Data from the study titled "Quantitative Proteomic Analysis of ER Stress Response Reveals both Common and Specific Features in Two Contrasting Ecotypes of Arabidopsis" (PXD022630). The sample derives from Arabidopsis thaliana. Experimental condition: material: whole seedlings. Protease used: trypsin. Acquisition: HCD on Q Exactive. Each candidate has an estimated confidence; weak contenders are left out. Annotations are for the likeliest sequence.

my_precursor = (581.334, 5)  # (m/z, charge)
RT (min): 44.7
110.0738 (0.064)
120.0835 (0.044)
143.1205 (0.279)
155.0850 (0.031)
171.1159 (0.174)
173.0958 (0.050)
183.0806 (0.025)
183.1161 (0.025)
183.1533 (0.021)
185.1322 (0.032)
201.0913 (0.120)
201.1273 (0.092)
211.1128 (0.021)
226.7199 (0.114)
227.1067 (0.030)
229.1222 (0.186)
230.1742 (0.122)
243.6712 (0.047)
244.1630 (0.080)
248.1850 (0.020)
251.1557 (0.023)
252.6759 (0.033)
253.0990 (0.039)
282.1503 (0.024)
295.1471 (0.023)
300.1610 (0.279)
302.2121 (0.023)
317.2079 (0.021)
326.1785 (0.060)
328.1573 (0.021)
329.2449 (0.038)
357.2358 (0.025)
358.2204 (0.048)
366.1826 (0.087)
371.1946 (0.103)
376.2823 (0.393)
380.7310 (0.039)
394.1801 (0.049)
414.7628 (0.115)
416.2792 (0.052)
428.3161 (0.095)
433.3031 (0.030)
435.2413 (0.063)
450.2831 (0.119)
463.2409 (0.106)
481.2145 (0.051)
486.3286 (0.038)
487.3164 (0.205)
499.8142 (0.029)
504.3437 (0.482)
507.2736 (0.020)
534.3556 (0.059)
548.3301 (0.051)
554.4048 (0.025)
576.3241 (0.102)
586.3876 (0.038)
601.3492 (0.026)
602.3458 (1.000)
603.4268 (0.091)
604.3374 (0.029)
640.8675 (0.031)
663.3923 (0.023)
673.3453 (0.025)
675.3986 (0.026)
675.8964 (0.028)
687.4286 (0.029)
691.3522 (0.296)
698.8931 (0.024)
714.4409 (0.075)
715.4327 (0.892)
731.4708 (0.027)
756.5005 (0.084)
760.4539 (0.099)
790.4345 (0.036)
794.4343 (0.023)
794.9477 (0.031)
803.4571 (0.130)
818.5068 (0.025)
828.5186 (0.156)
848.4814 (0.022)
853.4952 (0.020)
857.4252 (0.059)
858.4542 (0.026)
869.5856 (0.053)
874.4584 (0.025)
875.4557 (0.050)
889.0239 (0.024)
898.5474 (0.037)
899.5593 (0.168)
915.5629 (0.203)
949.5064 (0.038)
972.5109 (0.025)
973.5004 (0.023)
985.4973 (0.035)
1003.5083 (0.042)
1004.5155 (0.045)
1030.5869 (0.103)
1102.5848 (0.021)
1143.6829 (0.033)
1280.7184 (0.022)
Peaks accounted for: y1 +K(tmt) 376.2823; y2 +Q 504.3437; y2^2 252.6759; y3^2 +V 302.2121; y4 +Q 731.4708; y5 +S 818.5068; y6 +P 915.5629; y7 +D 1030.5869; y8 +I 1143.6829; y9^2 +H 640.8675; y12^2 +PLD 803.4571; b1 +(tmt)-S 317.2079; b2 +V 416.2792; b3 +A 487.3164; b4 +D 602.3458; b5 +I 715.4327; b6 +I 828.5186; b7 +A 899.5593; y2-H2O 486.3286; y2-NH3^2 244.1630; y3-NH3 586.3876; y4-NH3 714.4409; y6-NH3 898.5474; y12-NH3^2 794.9477; a5 687.4286; VA-CO internal 143.1205; VA internal 171.1159; EA-CO internal 173.0958; EA-H2O internal 183.0806; IA internal 185.1322; EA internal 201.0913; DI-CO internal 201.1273; DI internal 229.1222; HI internal 251.1557; DH internal 253.0990; ADI internal 300.1610; PLD internal 326.1785; LDH internal 366.1826; AVEA internal 371.1946; PLDH internal 463.2409; DHID internal 481.2145; PLDHI internal 576.3241; PLDHID internal 691.3522; immonium H 110.0738; cleaved tag 230.1742
Proposed peptides:
1. (tmt)-SVADIIAVEAVPLDHIDPSQVQK(tmt), probability 90%
Modifications: a TMT 6/10/11-plex tag on the N-terminus and a TMT 6/10/11-plex tag on K23
Formula: C124[13C]8H218N30[15N]2O40
Explained intensity: 74%
Bond coverage: 17 of 22
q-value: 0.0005
Precursor neutral mass: 2901.634 Da
Peptide ends: one end was not made by the enzyme
Residues whose order the peaks leave open: V8-V11, P12-D14